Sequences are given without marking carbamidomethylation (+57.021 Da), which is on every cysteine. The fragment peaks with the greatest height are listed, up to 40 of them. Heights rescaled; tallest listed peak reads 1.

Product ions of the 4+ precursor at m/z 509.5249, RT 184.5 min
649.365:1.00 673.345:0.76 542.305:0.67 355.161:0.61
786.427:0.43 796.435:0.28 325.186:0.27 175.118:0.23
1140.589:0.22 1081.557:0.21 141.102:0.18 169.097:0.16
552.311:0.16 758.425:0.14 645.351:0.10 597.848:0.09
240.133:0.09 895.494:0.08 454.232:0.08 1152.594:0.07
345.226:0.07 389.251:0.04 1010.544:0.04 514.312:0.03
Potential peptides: {"RSVQAMLPAADVFPYTIR": 0.99}
Elemental formula: C92H147N25O25S
Calculated monoisotopic mass: 2034.0721 Da
Cleavages seen: 12 of 17
Taxon: Pseudomonas putida
Precursor neutral mass: 2034.070 Da
Order taken from the database: R1-A5, T16-I17
Peak annotations: int(PA-CO) = 141.102; int(PA) = 169.097; y1 = 175.118; int(PAA) = 240.133; y5++ = 325.186; int(PAAD) = 355.161; y3 = 389.251; b4-NH3 = 454.232; a5 = 514.312; b5 = 542.305; y4 = 552.311; a6 = 645.351; y5 = 649.365; b6 = 673.345; b7 = 786.427; y6 = 796.435; y7 = 895.494; y8 = 1010.544; y9 = 1081.557; b11 = 1140.589; y10 = 1152.594

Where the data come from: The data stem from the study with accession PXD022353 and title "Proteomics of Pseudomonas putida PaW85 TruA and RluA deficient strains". Derived from Pseudomonas putida KT2440. Experimental condition: strain: PaW85 (KT2440 isogenic); material: whole cells; genotype: wild type; medium: M9 glucose + casamino acids; time: mid-log phase. Enzyme: trypsin. Measured on LTQ Orbitrap XL.